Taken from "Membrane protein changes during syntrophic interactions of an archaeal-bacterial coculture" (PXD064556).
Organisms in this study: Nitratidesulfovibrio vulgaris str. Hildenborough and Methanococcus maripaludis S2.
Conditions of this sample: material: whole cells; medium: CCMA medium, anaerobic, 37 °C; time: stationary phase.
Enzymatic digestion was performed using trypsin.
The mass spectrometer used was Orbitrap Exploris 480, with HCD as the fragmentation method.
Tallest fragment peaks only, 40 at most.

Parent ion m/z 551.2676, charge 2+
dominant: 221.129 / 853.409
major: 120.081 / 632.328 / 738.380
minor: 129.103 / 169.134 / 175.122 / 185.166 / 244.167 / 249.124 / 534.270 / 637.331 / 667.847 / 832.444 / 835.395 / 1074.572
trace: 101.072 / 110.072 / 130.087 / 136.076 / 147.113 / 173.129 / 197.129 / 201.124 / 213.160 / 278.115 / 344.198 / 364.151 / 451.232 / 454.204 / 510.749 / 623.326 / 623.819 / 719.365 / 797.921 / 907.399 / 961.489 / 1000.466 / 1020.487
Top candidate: TFDTSVFER - high
Mods: none
Calculated mass: 1100.5138 Da
Error: +6.2 ppm
Explained intensity: 54%
Backbone bonds with an ion: 6 of 8
From protein: Glycosyl transferase, group 1 family protein (DVU_0280, Q72FD4)
Residues: 356-364
Protein's organism: Nitratidesulfovibrio vulgaris
Measured neutral mass: 1100.521 Da
Order taken from the database: S5-V6, F7-E8
Marked peaks: 120.08 [immonium F] | 175.12 [y1] | 221.13 [a2] | 249.12 [b2] | 364.15 [b3] | 451.23 [y3] | 637.33 [y5] | 738.38 [y6] | 835.40 [y7-18] | 853.41 [y7] | 1000.47 [y8]